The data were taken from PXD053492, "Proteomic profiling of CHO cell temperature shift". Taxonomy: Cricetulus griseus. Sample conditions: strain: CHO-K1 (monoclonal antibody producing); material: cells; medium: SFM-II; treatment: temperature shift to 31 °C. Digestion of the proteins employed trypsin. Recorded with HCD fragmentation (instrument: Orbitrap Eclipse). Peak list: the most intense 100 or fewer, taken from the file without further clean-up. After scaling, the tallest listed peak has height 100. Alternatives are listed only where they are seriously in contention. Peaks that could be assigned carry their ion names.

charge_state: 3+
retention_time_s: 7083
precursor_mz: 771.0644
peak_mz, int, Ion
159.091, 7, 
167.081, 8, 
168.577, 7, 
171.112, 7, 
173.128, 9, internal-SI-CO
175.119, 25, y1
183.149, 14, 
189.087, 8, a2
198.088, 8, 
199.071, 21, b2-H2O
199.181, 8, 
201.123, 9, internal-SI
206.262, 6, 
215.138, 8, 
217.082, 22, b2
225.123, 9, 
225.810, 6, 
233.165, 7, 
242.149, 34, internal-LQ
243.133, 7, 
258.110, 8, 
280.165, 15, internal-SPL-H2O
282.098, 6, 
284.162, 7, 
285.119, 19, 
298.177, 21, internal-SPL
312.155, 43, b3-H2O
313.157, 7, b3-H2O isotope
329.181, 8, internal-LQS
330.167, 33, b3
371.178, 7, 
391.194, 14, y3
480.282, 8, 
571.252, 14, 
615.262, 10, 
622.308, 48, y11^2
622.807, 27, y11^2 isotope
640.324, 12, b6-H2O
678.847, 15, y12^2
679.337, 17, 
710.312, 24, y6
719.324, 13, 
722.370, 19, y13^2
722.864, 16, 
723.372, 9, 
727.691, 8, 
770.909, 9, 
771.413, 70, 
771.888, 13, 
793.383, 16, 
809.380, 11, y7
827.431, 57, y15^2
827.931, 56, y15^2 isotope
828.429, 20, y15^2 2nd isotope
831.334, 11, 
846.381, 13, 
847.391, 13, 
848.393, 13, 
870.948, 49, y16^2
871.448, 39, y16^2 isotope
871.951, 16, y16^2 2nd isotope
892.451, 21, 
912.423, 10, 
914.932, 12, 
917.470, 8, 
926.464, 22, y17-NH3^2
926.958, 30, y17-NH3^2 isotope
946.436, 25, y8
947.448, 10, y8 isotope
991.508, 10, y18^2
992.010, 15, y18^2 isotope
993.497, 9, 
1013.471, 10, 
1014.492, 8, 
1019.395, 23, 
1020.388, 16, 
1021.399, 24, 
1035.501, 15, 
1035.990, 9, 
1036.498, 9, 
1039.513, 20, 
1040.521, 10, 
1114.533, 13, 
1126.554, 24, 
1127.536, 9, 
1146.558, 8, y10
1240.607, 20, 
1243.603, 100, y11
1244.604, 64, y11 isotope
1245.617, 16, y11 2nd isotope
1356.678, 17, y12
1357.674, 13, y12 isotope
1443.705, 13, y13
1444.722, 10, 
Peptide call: ESILQSPLSLPSLHVFGDTDR
How sure: 0.99
Modified residues: none
Chemical formula: C102H163N27O34
Calculated mass: 2310.1856 Da
Precursor error: -6.1 ppm
Intensity explained: 59%
Bonds covered: 13 of 20
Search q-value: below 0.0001
Observed mass: 2310.171 Da
Order taken from the database: E1-S2, L4-Q5, P7-L8, S12-L13, F16-D18, T19-D20